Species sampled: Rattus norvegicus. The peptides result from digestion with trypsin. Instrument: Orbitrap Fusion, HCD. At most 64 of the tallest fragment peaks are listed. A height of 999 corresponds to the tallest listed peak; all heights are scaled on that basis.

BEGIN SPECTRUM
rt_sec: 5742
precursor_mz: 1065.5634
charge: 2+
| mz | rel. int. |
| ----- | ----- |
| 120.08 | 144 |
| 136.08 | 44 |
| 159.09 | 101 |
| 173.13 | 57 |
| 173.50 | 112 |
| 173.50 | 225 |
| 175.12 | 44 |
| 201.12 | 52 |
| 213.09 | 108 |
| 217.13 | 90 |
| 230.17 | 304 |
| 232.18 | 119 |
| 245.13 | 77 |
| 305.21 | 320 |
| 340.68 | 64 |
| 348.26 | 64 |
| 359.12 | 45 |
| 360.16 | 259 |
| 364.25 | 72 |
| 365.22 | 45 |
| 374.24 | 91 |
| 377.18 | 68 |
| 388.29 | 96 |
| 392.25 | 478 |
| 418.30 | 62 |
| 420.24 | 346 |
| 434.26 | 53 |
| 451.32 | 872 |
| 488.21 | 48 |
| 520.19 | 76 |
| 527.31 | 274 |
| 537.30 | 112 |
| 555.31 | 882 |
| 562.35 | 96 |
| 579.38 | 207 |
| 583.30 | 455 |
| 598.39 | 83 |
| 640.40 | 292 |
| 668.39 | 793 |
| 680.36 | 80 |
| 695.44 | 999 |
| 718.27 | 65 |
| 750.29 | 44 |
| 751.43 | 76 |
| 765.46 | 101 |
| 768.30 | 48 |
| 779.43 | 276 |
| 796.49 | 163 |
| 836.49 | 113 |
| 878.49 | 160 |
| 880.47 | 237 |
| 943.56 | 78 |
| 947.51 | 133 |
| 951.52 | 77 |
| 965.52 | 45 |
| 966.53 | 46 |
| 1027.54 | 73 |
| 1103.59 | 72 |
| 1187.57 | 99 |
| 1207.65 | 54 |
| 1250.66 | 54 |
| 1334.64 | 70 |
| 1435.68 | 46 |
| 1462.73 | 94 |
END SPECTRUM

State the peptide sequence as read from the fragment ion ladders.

The neutral mass of the precursor (m/z 1065.5634, 2+) is 2129.112 Da.

The y ions, taken from the C-terminus, build up from water plus a proton (19.018):
y1 451.32: +432.30 = K(+304.21)
y2 598.39: +147.07 = F
y3 695.44: +97.05 = P
y4 796.49: +101.05 = T
y5 943.56: +147.07 = F
y6 1103.59: +160.03 = C(+57.02)
y7 1250.66: +147.07 = F
y9 1462.73: +212.07 = possibly D + P
Beyond the last y ion, up to the whole peptide (MH+): 667.39 = a stretch of undetermined residues

We read the b series from the N-terminus, starting from a proton (1.007):
b1 392.25: +391.24 = S with the terminal +304.21
b2 555.31: +163.06 = Y
b3 668.39: +113.08 = L/I
b5 880.47: +212.08 = possibly D + P
b6 1027.54: +147.07 = F
b7 1187.57: +160.03 = C(+57.02)
b8 1334.64: +147.07 = F
b9 1435.68: +101.04 = T
From the final b ion to the whole peptide (MH+ minus water): 676.43 = a stretch of undetermined residues

Together the steps give (tmtpro)-SYL[212.08 Da]FC(cam)FTPFK(tmtpro), with each open stretch written as its mass. Read L as L or I.

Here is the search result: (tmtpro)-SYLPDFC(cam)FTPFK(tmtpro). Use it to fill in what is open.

PD accounts for the 212.08 gap (calc. 212.080).
Whole peptide: calculated 2129.115 Da, measured 2129.112.

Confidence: confident
Fragment annotation:
120.08 Imm-F
136.08 Imm-Y
213.09 int. PD
217.13 int. PF-CO
245.13 int. PF
305.21 whole tag
360.16 int. PDF
364.25 a1
392.25 b1
451.32 y1
520.19 int. PDFC(cam)
527.31 a2
537.30 b2-H2O
555.31 b2
598.39 y2
640.40 a3
668.39 b3
695.44 y3
768.30 int. PDFC(cam)FT
796.49 y4
880.47 b5
943.56 y5
1027.54 b6
1103.59 y6
1187.57 b7
1250.66 y7
1334.64 b8
1435.68 b9
1462.73 y9